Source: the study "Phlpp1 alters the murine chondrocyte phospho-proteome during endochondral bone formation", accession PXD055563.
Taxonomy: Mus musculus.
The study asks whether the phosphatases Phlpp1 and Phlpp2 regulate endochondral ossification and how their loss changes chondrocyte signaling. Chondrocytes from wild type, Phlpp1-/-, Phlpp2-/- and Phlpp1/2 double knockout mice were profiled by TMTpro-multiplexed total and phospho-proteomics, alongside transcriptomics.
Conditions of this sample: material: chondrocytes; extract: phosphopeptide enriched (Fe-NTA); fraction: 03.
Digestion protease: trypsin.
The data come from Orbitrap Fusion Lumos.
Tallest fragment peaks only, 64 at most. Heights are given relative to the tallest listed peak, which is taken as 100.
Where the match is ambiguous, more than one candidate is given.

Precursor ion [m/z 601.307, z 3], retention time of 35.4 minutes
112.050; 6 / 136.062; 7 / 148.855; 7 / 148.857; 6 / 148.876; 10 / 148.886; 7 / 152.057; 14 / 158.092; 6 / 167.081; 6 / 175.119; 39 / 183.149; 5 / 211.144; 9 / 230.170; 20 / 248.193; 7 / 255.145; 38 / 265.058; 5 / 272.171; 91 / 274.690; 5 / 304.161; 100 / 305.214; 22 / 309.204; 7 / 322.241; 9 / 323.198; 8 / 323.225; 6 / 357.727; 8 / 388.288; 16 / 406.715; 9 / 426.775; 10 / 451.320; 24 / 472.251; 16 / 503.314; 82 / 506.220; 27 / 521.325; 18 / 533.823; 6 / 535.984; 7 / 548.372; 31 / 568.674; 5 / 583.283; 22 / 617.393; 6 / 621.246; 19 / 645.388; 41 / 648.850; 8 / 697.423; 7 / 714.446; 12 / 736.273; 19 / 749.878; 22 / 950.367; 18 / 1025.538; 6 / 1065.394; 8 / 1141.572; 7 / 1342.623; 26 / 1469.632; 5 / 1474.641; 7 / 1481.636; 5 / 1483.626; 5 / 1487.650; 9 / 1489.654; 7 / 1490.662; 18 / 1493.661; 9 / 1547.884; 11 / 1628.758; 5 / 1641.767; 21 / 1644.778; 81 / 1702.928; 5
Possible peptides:
1) [TMTpro]-K[TMTpro]DVDDDSDER 0.99
PTMs: a TMTpro tag on the N-terminus and a TMTpro tag on K1
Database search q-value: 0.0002
From protein: ATP-binding cassette sub-family F member 1 (Abcf1, Q6P542)
Position in protein: 84-93
Matched peaks: y2 (304.161) | y1 (175.119) | y4 (506.220) | b8++ (749.878) | cleaved tag (305.214) | y5 (621.246) | y6 (736.273) | y8 (950.367) | b2++ (426.775) | b6++ (648.850) | y9 (1065.394) | y1-NH3 (158.092) | b4++ (533.823)